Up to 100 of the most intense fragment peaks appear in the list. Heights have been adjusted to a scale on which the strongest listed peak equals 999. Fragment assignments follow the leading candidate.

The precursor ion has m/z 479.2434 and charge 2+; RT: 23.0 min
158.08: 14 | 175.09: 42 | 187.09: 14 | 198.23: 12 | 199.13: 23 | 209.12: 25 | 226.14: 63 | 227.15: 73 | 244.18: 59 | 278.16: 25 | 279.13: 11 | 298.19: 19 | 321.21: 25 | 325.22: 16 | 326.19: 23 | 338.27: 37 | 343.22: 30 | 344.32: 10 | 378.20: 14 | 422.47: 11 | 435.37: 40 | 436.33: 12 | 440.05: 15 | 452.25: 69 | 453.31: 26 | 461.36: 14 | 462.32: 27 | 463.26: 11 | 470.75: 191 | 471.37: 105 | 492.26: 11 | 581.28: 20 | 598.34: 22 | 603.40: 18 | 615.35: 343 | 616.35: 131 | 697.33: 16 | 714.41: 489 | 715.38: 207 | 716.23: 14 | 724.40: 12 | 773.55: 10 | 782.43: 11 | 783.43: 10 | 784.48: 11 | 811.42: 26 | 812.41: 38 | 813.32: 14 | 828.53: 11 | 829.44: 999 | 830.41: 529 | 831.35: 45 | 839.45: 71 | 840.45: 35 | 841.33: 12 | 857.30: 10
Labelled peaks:
175.09: y(1)
226.14: b(2)-H2O
227.15: b(2)-NH3
244.18: b(2)
321.21: y(2)-NH3
326.19: b(3)-NH3
338.27: y(2)
343.22: b(3)
452.25: y(3)
453.31: y(3) 13C
598.34: y(4)-NH3
615.35: y(4)
616.35: y(4) 13C
714.41: y(5)
715.38: y(5) 13C
811.42: y(6)-H2O
812.41: y(6)-NH3
813.32: y(6)-NH3 13C
829.44: y(6)
830.41: y(6) 13C
Proposed sequence: KDVYNYR
Match confidence: near certain
Chemical formula: C43H64N12O13
Precursor mass error: +0.7 ppm
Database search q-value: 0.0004

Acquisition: Sample details: organism: enrichment culture (Acetobacterium wieringae and Comamonas sp.); material: cells; medium: H2/bicarbonate minimal medium; treatment: isoprene; time: 10 days. The proteins underwent trypsin digestion. Instrument and fragmentation method: Orbitrap Fusion Lumos, HCD. The fragment scans are low resolution (about ±0.5 m/z).